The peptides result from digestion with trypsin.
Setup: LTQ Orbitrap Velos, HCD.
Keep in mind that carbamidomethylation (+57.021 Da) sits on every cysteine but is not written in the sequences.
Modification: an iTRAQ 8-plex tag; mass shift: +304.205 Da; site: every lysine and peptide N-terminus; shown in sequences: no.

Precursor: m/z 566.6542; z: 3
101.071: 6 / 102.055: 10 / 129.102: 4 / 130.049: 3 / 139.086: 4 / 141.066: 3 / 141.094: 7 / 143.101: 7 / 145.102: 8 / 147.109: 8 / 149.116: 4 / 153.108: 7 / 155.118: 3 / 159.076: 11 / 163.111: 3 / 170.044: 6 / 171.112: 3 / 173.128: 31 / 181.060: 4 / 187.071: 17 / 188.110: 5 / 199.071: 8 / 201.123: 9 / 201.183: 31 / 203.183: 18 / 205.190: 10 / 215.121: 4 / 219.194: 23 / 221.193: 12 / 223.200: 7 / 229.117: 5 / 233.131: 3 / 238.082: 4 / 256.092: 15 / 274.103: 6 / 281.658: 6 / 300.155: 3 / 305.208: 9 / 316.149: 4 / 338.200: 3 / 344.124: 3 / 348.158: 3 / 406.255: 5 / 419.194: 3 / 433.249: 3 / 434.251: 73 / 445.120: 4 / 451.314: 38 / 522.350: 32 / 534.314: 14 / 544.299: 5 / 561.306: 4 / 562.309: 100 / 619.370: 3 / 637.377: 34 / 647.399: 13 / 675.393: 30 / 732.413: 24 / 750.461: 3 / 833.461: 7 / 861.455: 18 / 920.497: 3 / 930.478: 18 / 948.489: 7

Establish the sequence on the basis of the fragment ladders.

The precursor, m/z 566.6542 with charge state 3+, has neutral mass 1696.941 Da.

y ions read from the C-terminal end; the starting point is water plus a proton (19.018):
y1 451.314: +432.296 = K(+304.21)
y2 522.350: +71.036 = A
y3 637.377: +115.027 = D
y4 750.461: +113.084 = L/I
Gap from the last y ion to MH+: 947.49 = unidentified residues

b ions, from the N-terminus, starting at a proton (1.007):
b1 434.251: +433.244 = E with the terminal +304.21
b2 562.309: +128.058 = Q
b3 675.393: +113.084 = L/I
b4 732.413: +57.020 = G
b5 861.455: +129.042 = E
b6 948.489: +87.034 = S

The assignment is EQLGESIDAK, and calculation gives its mass as 1696.946 Da. The steps do not tell L from I, so the letters chosen there are not shown by the ladders.

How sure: 99%
Interpreted peaks: 451.314 y1; 522.350 y2; 637.377 y3; 750.461 y4; 434.251 b1; 562.309 b2; 675.393 b3; 732.413 b4; 861.455 b5; 948.489 b6; 619.370 y3-H2O; 544.299 b2-H2O; 930.478 b6-H2O; 406.255 a1; 534.314 a2; 647.399 a3; 833.461 a5; 920.497 a6; 159.076 int(GE-CO); 171.112 int(LG); 173.128 int(SI-CO); 187.071 int(GE); 201.123 int(SI); 229.117 int(ID); 256.092 int(GES-H2O); 274.103 int(GES); 300.155 int(LGE); 316.149 int(SID); 101.071 imm. Q; 102.055 imm. E; 305.208 cleaved tag